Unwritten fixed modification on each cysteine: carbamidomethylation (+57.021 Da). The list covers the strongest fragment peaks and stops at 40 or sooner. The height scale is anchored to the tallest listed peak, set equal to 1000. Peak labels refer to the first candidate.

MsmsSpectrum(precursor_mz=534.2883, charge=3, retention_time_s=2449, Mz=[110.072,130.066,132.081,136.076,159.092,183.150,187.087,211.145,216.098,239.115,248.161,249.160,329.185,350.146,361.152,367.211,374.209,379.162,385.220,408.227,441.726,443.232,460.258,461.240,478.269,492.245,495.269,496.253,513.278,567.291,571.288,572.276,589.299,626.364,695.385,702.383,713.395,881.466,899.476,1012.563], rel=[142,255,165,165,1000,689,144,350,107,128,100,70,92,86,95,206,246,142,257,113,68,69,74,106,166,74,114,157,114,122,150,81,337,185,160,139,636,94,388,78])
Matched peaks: {"248.16": "y_2", "385.22": "y_3", "513.28": "y_4", "626.36": "y_5", "713.40": "y_6", "899.48": "y_7", "1012.56": "y_8", "211.15": "b_2", "374.21": "b_3", "461.24": "b_4", "589.30": "b_5", "702.38": "b_6", "367.21": "y_3-H2O", "495.27": "y_4-H2O", "496.25": "y_4-NH3", "695.39": "y_6-H2O", "881.47": "y_7-H2O", "441.73": "y_7-NH3(2+)", "443.23": "b_4-H2O", "571.29": "b_5-H2O", "572.28": "b_5-NH3", "183.15": "a_2", "216.10": "internal SQ", "239.12": "internal HT", "329.19": "internal SQI", "361.15": "internal YSQ-H2O", "379.16": "internal YSQ", "492.25": "internal IYSQ", "110.07": "imm(H)", "136.08": "imm(Y)", "159.09": "imm(W)"}
Assignment: PIYSQIWSIQHTK
Reliability: 99%
Other contenders: nothing close
Precursor mass error: +1.3 ppm | Backbone bonds with an ion: 10 of 12 | From protein: Fc receptor-like protein 3 (FCRL3, Q96P31) | Organism: Homo sapiens | Observed mass: 1599.843 Da | Order not shown by the fragments: P1-I2, T12-K13

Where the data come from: The sample is from Homo sapiens. Fragmentation type: HCD.